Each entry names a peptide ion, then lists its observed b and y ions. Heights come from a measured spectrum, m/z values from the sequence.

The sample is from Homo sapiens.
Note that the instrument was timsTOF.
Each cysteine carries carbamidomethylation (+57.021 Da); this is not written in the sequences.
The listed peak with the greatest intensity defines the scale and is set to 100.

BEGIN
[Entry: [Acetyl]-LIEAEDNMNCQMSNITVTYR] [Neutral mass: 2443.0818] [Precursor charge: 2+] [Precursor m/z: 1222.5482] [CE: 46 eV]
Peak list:
1. 639.346|100 (y5)
2. 953.505|56 (y8)
3. 538.298|54 (y4)
4. 439.230|46 (y3)
5. 1372.635|44 (y11)
6. 1617.718|34 (y13)
7. 866.473|31 (y7)
8. 398.229|27 (b3)
9. 1232.492|27 (b10)
10. 958.419|21 (b8)
11. 752.430|18 (y6)
END

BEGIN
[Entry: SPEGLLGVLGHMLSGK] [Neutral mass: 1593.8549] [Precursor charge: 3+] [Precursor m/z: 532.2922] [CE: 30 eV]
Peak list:
1. 314.135|100 (b3)
2. 596.313|97 (b12^2)
3. 371.156|69 (b4)
4. 499.776|68 (y10^2)
5. 556.318|65 (y11^2)
6. 753.414|57 (b8)
7. 842.455|52 (y8)
8. 672.350|50 (y6)
9. 729.371|42 (y7)
10. 941.524|27 (y9)
11. 998.545|22 (y10)
12. 471.266|18 (y9^2)
END

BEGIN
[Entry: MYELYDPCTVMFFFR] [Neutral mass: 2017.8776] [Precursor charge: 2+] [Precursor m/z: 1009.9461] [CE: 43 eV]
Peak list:
1. 537.238|100 (b4)
2. 747.365|73 (y5)
3. 424.154|54 (b3)
4. 815.328|51 (b6)
5. 295.111|38 (b2)
6. 1204.564|36 (y9)
7. 469.256|35 (y3)
8. 322.187|26 (y2)
9. 700.301|23 (b5)
10. 1272.527|21 (b10)
11. 1550.636|20 (b12)
12. 1319.591|17 (y10)
13. 1107.511|14 (y8)
14. 1482.654|13 (y11)
15. 616.324|11 (y4)
16. 1403.568|11 (b11)
17. 1072.411|10 (b8)
18. 846.433|9 (y6)
19. 947.481|9 (y7)
END

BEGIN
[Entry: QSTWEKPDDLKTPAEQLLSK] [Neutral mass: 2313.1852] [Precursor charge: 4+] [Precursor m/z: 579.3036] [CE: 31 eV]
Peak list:
1. 493.779|100 (y9^2)
2. 885.504|84 (y8)
3. 443.256|82 (y8^2)
4. 777.922|77 (y14^2)
5. 906.491|65 (y16^2)
6. 317.146|64 (b3)
7. 863.918|62 (b15^2)
8. 347.229|59 (y3)
9. 460.313|56 (y4)
10. 986.552|54 (y9)
11. 788.451|52 (y7)
12. 717.414|31 (y6)
13. 588.372|27 (y5)
14. 1114.647|22 (y10)
END